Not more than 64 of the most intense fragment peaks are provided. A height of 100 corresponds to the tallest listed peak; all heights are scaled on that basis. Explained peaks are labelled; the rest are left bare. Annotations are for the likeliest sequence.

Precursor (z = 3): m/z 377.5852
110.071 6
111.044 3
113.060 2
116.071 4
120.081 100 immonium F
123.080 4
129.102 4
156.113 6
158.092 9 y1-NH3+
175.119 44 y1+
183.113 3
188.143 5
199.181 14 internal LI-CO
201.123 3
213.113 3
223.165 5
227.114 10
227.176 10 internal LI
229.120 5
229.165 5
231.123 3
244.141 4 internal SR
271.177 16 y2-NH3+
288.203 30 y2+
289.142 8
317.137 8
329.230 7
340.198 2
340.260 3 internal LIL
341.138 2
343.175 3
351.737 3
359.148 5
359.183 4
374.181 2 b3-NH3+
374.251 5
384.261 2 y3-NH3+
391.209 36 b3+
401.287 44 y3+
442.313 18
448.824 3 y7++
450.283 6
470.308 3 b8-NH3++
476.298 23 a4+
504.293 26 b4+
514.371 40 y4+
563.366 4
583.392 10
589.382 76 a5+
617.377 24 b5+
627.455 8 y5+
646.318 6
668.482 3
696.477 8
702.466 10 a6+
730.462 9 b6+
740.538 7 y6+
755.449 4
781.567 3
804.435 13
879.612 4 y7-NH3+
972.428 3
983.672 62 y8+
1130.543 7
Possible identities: {"FSRLILILR": "99%"}
Modified residues: none
Molecular formula: C54H95N15O11
Theoretical neutral mass: 1129.7335 Da
Precursor error: +0.2 ppm
Intensity explained: 75%
Taxon: Homo sapiens
Neutral mass: 1129.734 Da
Order not fixed by the main ion series: none

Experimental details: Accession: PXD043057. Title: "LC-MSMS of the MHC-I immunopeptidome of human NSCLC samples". Derived from Homo sapiens. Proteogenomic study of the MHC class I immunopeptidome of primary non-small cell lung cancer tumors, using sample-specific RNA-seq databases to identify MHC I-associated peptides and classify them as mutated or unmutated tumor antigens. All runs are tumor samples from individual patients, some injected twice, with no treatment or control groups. Experimental condition: material: lung tumor tissue; clinical group: non-small cell lung carcinoma; extract: MHC class I immunoprecipitation (W6/32), eluted peptides. No digest: the peptides were measured without adding a protease. Mass spectrometer: orbitrap.